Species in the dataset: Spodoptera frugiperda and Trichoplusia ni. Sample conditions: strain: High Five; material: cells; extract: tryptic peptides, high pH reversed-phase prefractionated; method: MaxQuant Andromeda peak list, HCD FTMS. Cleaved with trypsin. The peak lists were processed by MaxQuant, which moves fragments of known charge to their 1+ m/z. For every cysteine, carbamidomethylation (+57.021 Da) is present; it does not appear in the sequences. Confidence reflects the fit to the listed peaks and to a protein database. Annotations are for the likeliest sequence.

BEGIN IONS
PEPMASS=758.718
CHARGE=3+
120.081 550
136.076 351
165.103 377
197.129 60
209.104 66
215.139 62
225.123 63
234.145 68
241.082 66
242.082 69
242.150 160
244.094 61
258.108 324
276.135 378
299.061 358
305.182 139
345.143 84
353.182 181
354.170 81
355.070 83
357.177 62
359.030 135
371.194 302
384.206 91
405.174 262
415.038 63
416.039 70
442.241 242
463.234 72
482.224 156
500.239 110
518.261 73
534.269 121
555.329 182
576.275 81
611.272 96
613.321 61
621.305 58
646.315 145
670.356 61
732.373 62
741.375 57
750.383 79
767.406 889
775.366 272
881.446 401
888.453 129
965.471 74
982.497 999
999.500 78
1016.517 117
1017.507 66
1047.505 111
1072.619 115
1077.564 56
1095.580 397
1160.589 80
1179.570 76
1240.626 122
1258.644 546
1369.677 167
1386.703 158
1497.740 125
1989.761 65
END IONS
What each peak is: {"982.497": "y9", "767.406": "y7", "120.081": "imm F", "1258.644": "y11", "881.446": "y8", "1095.580": "y10", "276.135": "b2", "136.076": "imm Y", "258.108": "internal QE", "371.194": "internal QEL", "775.366": "b6", "405.174": "b3", "442.241": "y4", "555.329": "y5", "353.182": "internal QEL-H2O", "1369.677": "y12-NH3", "242.150": "internal LQ", "1386.703": "y12", "646.315": "b5", "305.182": "y3", "888.453": "b7", "1240.626": "y11-H2O", "534.269": "internal PDLHA", "500.239": "internal ELQE", "384.206": "y7++", "1179.570": "b9", "965.471": "y9-NH3", "518.261": "b4", "463.234": "internal PDLH", "234.145": "y2", "209.104": "internal HA", "215.139": "internal LT", "670.356": "y6", "197.129": "internal LT-H2O", "1077.564": "y10-H2O"}
Assignment: FQELQELQYLTNPDLHASK
Confidence: 99%
Mods: none | Formula: C102H156N26O33 | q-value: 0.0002 | Neutral mass: 2273.132 Da | Residues the ladder does not order: F1-Q2, S18-K19